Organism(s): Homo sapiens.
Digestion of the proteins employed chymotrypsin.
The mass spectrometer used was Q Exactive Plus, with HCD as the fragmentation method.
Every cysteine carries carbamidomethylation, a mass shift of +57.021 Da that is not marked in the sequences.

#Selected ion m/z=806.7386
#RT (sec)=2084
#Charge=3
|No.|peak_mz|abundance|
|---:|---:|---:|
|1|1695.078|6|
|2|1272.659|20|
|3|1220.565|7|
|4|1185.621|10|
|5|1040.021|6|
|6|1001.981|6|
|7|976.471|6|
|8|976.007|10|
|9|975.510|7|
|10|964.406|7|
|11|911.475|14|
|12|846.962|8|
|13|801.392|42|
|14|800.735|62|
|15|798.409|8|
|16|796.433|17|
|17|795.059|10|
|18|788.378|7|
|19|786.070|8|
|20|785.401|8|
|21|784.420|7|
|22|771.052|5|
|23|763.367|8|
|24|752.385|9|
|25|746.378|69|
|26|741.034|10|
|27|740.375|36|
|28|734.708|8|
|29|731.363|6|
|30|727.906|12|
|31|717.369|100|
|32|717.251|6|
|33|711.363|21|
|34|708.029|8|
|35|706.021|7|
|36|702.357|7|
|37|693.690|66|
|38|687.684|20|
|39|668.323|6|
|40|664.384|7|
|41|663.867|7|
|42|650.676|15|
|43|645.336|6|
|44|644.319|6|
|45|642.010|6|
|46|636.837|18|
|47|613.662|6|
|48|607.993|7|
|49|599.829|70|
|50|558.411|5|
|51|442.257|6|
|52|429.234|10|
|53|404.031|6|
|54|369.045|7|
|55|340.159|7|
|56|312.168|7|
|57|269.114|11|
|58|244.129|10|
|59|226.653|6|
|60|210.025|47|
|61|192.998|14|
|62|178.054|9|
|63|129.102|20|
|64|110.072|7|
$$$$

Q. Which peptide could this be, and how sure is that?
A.
1. RTVATGRDIIDKQHTEQEASY	very strong, 99%

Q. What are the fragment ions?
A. H immonium at 110.072, y2+ at 269.114, b8++ at 429.234, b11++ at 599.829, b12++ at 663.867, b13++ at 727.906, b14++ at 796.433, precursor-H2O+++ at 800.735, b15++ at 846.962, b16++ at 911.475, y8+ at 964.406, b17++ at 975.510, b17++ isotope at 976.007, b18++ at 1040.021, y10+ at 1220.565

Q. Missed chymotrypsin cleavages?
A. No missed sites.

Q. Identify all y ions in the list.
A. y2, y8 and y10.